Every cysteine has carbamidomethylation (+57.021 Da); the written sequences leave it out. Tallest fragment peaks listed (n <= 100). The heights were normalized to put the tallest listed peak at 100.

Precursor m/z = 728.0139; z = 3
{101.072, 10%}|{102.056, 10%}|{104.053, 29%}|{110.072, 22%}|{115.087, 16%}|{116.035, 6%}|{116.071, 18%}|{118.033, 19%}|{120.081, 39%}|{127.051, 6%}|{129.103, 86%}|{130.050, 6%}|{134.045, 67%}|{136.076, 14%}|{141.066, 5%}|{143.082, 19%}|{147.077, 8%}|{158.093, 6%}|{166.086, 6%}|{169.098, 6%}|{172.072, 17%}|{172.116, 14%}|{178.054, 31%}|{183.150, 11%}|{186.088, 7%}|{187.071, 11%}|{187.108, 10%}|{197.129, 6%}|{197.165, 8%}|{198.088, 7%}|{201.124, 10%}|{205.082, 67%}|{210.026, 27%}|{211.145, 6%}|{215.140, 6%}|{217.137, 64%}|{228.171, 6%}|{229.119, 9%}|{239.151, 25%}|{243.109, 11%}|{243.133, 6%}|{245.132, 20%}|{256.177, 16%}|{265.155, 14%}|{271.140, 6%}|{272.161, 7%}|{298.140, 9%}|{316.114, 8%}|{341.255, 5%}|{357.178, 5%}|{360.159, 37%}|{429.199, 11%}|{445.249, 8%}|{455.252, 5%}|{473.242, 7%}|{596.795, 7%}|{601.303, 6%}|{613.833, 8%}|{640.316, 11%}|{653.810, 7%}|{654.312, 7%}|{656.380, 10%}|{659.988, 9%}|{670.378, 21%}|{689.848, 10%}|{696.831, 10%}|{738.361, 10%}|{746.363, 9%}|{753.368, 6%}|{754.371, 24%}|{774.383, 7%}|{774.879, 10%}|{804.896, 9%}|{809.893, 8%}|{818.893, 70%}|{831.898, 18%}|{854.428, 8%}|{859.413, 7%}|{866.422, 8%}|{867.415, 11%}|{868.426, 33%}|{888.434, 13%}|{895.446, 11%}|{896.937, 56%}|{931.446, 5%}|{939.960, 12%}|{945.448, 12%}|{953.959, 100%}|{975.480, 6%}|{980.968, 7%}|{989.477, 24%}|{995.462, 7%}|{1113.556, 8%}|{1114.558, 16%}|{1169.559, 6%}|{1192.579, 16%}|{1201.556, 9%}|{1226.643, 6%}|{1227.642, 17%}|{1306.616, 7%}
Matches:
* MLDLQHQEQRVEEVGNAAD, probability 0.99
PTMs: none; Calculated monoisotopic mass: 2181.0120 Da; Mass error: +3.6 ppm; Share of listed intensity explained: 55%; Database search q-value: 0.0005; Measured neutral mass: 2181.020 Da; Termini: one end was not made by the enzyme; Order taken from the database: M1-L2, Q9-R10
Ion assignments: Q immonium at 101.072 | E immonium at 102.056 | M immonium at 104.053 | H immonium at 110.072 | internal AA-28 at 115.087 | y1-18 at 116.035 | y1 at 134.045 | internal AA at 143.082 | internal NA-28 at 158.093 | internal GN at 172.072 | internal NA at 186.088 | y2-18 at 187.071 | internal LD-28 at 201.124 | y2 at 205.082 | a2 at 217.137 | internal LD at 229.119 | internal GNA at 243.109 | b2 at 245.132 | internal RV at 256.177 | internal VGN at 271.140 | internal DLQ at 357.178 | b3 at 360.159 | a4 at 445.249 | b4 at 473.242 | b5 at 601.303 | b10^2 at 640.316 | b11^2 at 689.848 | b6 at 738.361 | b12^2 at 754.371 | b13-18^2 at 809.893 | b13^2 at 818.893 | b14-18^2 at 859.413 | b7 at 866.422 | b14^2 at 868.426 | b15^2 at 896.937 | b16-17^2 at 945.448 | b16^2 at 953.959 | b17-17^2 at 980.968 | b17^2 at 989.477 | b8 at 995.462 | y11-18 at 1169.559

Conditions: Organism of origin: Macrostomum lignano. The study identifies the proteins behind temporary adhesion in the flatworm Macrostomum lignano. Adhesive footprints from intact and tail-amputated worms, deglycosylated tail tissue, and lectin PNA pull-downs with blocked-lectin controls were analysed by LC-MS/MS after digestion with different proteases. Sample conditions: strain: DV1; material: tail tissue; extract: deglycosylated. Digested with Lys-N. Spectra from Q Exactive, fragmentation method HCD.